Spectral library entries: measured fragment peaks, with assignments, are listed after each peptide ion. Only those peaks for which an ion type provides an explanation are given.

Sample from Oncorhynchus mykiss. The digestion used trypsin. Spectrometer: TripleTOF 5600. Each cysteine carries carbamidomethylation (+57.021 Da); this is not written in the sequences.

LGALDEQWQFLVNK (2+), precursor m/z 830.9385
• 214.154 → 247 = a3
• 242.151 → 999 = b3
• 261.157 → 884 = y2
• 360.225 → 750 = y3
• 452.248 → 221 = b5-H2O
• 473.304 → 405 = y4
• 620.384 → 760 = y5
• 748.442 → 340 = y6
• 934.500 → 967 = y7
• 1041.503 → 215 = b9
• 1306.644 → 874 = y10
• 1419.740 → 337 = y11
Probability: 99%

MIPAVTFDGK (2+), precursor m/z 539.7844
• 201.121 → 48 = internal-VT
• 217.136 → 483 = a2
• 245.128 → 127 = b2
• 254.152 → 29 = internal-AVT-H2O
• 272.160 → 39 = internal-AVT
• 319.158 → 39 = y3
• 417.723 → 414 = y8++
• 466.233 → 79 = y4
• 549.270 → 48 = y5-H2O
• 567.275 → 226 = y5
• 666.343 → 227 = y6
• 737.387 → 216 = y7
• 834.440 → 999 = y8
Probability: 99%

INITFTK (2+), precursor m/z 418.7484
• 211.107 → 54 = b2-NH3
• 221.128 → 37 = internal-TF-CO
• 228.133 → 259 = b2
• 230.149 → 34 = y2-H2O
• 248.160 → 122 = y2
• 249.123 → 42 = internal-TF
• 313.222 → 13 = a3
• 341.223 → 22 = b3
• 350.171 → 14 = internal-TFT
• 377.224 → 18 = y3-H2O
• 395.230 → 165 = y3
• 410.231 → 48 = precursor-NH3++
• 425.233 → 29 = b4-NH3
• 478.269 → 21 = y4-H2O
• 496.277 → 398 = y4
• 591.354 → 30 = y5-H2O
• 609.362 → 641 = y5
• 705.387 → 26 = y6-H2O
• 706.371 → 351 = y6-NH3
• 723.404 → 999 = y6
Probability: 99%